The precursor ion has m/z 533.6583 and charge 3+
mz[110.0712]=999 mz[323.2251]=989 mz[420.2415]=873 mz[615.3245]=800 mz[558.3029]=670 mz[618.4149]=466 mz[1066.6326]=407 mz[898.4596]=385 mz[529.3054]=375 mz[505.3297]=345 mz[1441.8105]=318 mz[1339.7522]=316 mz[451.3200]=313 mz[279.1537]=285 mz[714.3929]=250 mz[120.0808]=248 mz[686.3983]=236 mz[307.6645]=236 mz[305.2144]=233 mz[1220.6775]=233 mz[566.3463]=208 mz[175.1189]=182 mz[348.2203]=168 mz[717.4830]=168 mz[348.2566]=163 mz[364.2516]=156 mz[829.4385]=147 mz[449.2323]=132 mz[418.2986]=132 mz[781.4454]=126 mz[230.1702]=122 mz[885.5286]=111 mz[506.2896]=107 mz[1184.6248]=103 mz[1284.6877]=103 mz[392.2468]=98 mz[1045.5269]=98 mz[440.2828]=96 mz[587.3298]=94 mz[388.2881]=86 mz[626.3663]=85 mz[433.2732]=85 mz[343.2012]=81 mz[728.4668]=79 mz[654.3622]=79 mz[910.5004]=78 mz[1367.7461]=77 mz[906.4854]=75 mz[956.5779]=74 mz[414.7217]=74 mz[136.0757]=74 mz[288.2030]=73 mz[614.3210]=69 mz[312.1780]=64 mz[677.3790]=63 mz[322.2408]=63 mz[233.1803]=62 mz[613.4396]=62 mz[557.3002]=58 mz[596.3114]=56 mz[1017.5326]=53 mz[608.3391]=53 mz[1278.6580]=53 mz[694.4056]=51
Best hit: [+304.2071]-SILVTSQDK[+304.2071]
Confidence in the match: very strong
Modified residues: a TMTpro tag on the N-terminus and a TMTpro tag on K9
Calculated monoisotopic mass: 1597.9536 Da
Precursor error: -0.3 ppm
Precursor neutral mass: 1597.953 Da
Fragment matches: 305.2144 (cleaved tag), 364.2516 (a1), 392.2468 (b1), 451.3200 (y1), 505.3297 (b2), 566.3463 (y2), 618.4149 (b3), 677.3790 (y3-NH3), 694.4056 (y3), 717.4830 (b4)

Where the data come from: Organism of origin: Rattus norvegicus. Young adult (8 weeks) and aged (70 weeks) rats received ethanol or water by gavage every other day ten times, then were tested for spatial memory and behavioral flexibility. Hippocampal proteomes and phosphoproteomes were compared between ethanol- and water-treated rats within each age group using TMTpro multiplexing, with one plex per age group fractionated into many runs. Sample details: material: hippocampus; time: aged (70 weeks old at start); tmt mix: ethanol gavage and water gavage rats; fraction: 10. Digestion of the proteins employed trypsin. The data come from Q Exactive HF.